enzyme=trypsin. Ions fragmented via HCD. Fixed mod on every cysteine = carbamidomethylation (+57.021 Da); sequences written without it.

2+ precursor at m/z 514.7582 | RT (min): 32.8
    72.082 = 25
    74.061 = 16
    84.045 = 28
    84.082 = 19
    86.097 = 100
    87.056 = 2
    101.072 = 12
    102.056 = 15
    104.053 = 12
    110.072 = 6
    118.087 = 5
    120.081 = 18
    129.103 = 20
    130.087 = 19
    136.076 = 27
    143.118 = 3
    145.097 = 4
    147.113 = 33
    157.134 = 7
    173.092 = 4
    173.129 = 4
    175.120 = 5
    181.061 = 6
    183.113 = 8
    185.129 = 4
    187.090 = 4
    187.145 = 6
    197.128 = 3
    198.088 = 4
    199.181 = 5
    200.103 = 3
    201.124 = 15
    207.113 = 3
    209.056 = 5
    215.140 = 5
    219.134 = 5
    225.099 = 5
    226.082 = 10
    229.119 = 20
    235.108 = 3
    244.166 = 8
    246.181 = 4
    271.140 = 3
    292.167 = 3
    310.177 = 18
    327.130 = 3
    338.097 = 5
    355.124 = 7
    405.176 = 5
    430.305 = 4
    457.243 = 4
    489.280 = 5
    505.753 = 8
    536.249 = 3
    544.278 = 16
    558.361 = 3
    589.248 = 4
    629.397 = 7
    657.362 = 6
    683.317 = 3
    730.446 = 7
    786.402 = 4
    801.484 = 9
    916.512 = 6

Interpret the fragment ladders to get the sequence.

For precursor m/z 514.7582 and charge 2+: neutral mass 1027.502 Da.

y-ion ladder, read starting at the C-terminus, from H2O plus a proton (19.018):
y1 147.113: +128.095 = K
y2 310.177: +163.064 = Y
y3 457.243: +147.066 = F
y4 544.278: +87.035 = S
y5 657.362: +113.084 = L/I
y6 786.402: +129.040 = E
Intact peptide (MH+) less the final y ion: 242.11 = a gap that could be E + L/I, or N + Q

Result: [gap 242.11]ELSFYK, incomplete where a mass is shown. Mass does not tell L from I, so L stands for either.

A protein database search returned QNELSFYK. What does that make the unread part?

Gap 242.11 -> QN (242.102)
The peptide's calculated mass is 1027.497 Da.

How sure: almost certain, 99%
Ions assigned: Imm-E-H2O (84.045), Imm-K-NH3 (84.082), Imm-L/I (86.097), Imm-N (87.056), a1 (101.072), Imm-E (102.056), Imm-F (120.081), y1-H2O (129.103), y1-NH3 (130.087), Imm-Y (136.076), y1 (147.113), int(LS-CO) (173.129), int(LS-H2O) (183.113), int(LS) (201.124), int(SF-CO) (207.113), b2-H2O (225.099), b2-NH3 (226.082), int(SF) (235.108), y2-H2O (292.167), y2 (310.177), b3-NH3 (355.124), y3 (457.243), precursor-H2O^2 (505.753), y4 (544.278), y5 (657.362), y6 (786.402)
Probably co-isolated: LDATAQALVK (2+), giving b2 (229.119), y2 (246.181), y4 (430.305), y5 (558.361), y6 (629.397), y7 (730.446), y8 (801.484), y9 (916.512)